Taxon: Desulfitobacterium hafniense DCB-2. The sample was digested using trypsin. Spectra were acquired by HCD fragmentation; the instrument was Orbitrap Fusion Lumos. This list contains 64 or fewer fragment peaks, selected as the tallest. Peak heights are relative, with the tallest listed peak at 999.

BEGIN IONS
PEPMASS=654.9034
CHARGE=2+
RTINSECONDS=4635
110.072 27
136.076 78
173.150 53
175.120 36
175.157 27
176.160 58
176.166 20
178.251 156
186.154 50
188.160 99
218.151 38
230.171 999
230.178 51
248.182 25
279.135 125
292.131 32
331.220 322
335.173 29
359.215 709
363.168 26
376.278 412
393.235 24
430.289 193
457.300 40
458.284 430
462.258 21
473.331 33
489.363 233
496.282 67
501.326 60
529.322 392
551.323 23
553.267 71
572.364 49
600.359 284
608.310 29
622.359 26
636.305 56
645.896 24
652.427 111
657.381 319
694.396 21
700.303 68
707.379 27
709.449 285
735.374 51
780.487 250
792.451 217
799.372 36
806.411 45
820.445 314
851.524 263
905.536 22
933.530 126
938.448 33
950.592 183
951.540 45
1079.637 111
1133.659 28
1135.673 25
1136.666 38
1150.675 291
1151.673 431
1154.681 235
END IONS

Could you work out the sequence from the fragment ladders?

The precursor appears at m/z 654.9034 with charge 2+; its neutral mass is 1307.792 Da.

y series | from C-terminus | start H2O + H+ (19.018):
y1 376.278: +357.260 = K(+229.16)
y2 489.363: +113.085 = L/I
y3 652.427: +163.064 = Y
y4 709.449: +57.022 = G
y5 780.487: +71.038 = A
y6 851.524: +71.037 = A
y7 950.592: +99.068 = V
Gap between the last y ion and the whole peptide (MH+): 358.21 = E with the terminal +229.16

Series: b; read from: N-terminus; start: a proton (1.007):
b1 359.215: +358.208 = E with the terminal +229.16
b2 458.284: +99.069 = V
b3 529.322: +71.038 = A
b4 600.359: +71.037 = A
b5 657.381: +57.022 = G
b6 820.445: +163.064 = Y
b7 933.530: +113.085 = L/I
MH+ less water exceeds the last b ion by 357.26, corresponding to K(+229.16)

The peptide assignment is (tmt)-EVAAGYLK(tmt), for which the calculated mass is 1307.785 Da. Note that the steps do not separate L from I.

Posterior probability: 0.99
Explained peaks: [(136.076, "imm. Y"), (230.171, "intact tag"), (292.131, "AGY internal"), (331.220, "a1"), (359.215, "b1"), (363.168, "AAGY internal"), (376.278, "y1"), (430.289, "a2"), (458.284, "b2"), (489.363, "y2"), (501.326, "a3"), (529.322, "b3"), (572.364, "a4"), (600.359, "b4"), (645.896, "p-18^2+"), (652.427, "y3"), (657.381, "b5"), (709.449, "y4"), (780.487, "y5"), (792.451, "a6"), (820.445, "b6"), (851.524, "y6"), (905.536, "a7"), (933.530, "b7"), (950.592, "y7")]